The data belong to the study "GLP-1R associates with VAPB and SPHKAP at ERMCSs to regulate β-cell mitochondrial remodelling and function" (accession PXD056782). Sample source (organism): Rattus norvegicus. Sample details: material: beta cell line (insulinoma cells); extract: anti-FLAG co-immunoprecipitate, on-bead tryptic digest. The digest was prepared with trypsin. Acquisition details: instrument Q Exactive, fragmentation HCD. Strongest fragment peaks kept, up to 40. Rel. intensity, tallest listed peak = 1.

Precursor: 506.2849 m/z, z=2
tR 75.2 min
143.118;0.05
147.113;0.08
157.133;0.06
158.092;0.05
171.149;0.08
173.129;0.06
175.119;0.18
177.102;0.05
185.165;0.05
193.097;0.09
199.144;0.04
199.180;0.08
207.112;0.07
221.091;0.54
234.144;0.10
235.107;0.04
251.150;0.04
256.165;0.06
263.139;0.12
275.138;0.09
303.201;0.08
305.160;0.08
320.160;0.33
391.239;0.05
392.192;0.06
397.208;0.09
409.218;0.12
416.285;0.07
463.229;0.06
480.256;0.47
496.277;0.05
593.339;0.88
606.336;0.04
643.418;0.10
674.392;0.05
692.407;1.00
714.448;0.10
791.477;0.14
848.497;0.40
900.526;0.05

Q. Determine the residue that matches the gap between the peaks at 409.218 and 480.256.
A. Here the gap is 71.038, a match for alanine (A) with its residue mass of 71.037.

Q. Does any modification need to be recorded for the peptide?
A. Modifications to report: none.

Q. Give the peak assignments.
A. {"175.12": "y1", "409.22": "y3", "480.26": "y4", "593.34": "y5", "692.41": "y6", "791.48": "y7", "848.50": "y8", "221.09": "b2", "320.16": "b3", "158.09": "y1-NH3", "305.16": "y2-NH3", "392.19": "y3-NH3", "463.23": "y4-NH3", "674.39": "y6-H2O", "193.10": "a2", "171.15": "internal VV-CO", "199.14": "internal VV", "207.11": "internal SF-CO", "235.11": "internal SF", "256.17": "internal GVV"}

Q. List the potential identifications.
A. YGVVIASFR (very strong, 99%)

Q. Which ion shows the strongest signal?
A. You are looking at y6 at m/z 692.407, which corresponds to the last 6 residues (VIASFR), charge 1+.

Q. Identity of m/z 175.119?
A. m/z 175.119 is due to y1, that is, the last residue (R), charge 1+.

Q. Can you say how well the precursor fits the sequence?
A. The mass error is +0.3 ppm, as the calculated m/z is 506.2847.